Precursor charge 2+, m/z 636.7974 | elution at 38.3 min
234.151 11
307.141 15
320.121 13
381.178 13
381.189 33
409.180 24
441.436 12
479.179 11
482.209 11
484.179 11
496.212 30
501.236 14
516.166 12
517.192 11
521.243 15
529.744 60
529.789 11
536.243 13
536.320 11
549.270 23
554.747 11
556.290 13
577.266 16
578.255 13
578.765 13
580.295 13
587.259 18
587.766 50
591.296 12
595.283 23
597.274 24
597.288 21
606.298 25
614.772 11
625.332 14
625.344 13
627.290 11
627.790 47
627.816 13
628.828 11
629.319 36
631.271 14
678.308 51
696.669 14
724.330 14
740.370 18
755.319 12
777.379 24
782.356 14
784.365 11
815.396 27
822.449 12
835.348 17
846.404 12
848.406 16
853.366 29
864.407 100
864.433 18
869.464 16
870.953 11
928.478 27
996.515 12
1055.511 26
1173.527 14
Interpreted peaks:
| m/z | ion |
|---|---|
| 307.141 | y2 |
| 381.189 | a4 |
| 409.180 | b4 |
| 496.212 | b5 |
| 501.236 | y8++ |
| 529.744 | y9++ |
| 549.270 | y4 |
| 577.266 | b6-H2O |
| 578.255 | y10-H2O++ |
| 587.259 | y10++ |
| 595.283 | b6 |
| 627.790 | precursor-H2O++ |
| 678.308 | y5 |
| 724.330 | b7 |
| 777.379 | y6 |
| 835.348 | b8-H2O |
| 846.404 | y7-H2O |
| 853.366 | b8 |
| 864.407 | y7 |
| 1173.527 | y10 |
Peptide: VDGHSVEELC[Carbamidomethyl]K
Confidence: 99%
Other contenders: none close
Modifications: carbamidomethylation on C10; Chemical formula: C52H85N15O20S; Error: -1.1 ppm; Observed mass: 1271.580 Da; Residues the ladder does not order: C10-K11

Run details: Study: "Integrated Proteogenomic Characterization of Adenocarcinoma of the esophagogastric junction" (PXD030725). The sample derives from Homo sapiens. Recorded for this sample: material: esophagogastric junction tissue. Protease used: trypsin. The spectra were recorded on autoflex.